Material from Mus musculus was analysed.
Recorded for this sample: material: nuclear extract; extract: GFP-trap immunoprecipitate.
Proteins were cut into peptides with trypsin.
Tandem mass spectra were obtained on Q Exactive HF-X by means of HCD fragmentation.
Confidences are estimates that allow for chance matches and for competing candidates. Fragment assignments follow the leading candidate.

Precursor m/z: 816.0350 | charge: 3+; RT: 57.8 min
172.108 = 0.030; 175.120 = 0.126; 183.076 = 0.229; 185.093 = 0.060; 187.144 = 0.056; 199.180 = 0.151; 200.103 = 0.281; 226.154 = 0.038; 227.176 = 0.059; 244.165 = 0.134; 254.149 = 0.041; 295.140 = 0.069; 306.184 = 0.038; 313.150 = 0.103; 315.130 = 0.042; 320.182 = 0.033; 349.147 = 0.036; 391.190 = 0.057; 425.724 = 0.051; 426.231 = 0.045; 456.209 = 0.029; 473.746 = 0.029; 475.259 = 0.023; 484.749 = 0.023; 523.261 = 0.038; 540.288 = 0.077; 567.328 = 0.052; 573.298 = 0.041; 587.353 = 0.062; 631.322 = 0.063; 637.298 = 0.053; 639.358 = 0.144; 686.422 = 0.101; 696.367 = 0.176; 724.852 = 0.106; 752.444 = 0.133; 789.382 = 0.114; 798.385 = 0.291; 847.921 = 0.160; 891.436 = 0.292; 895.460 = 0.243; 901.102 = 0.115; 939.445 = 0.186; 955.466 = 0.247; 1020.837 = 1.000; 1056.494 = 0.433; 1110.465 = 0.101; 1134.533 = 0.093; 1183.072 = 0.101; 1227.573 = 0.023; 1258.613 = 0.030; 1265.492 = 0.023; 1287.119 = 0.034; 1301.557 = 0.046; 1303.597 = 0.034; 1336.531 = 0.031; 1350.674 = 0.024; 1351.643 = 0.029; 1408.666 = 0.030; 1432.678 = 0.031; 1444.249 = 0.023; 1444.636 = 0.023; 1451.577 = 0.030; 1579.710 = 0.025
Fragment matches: 175.120 = y1, 199.180 = a2, 227.176 = b2, 523.261 = y4, 637.298 = y5, 1110.465 = y18(2+), 1265.492 = y10, 1336.531 = y11, 1451.577 = y12
Peptide call: LLGEQYYKDAMEQCHNYNAR
Conf.: good, 90%
Mods: none; Error: -0.4 ppm; Intensity explained: 9%; Bonds covered: 7 of 19; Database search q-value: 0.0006; Protein: Zinc finger protein ubi-d4 (Dpf2, Q61103); Observed mass: 2445.083 Da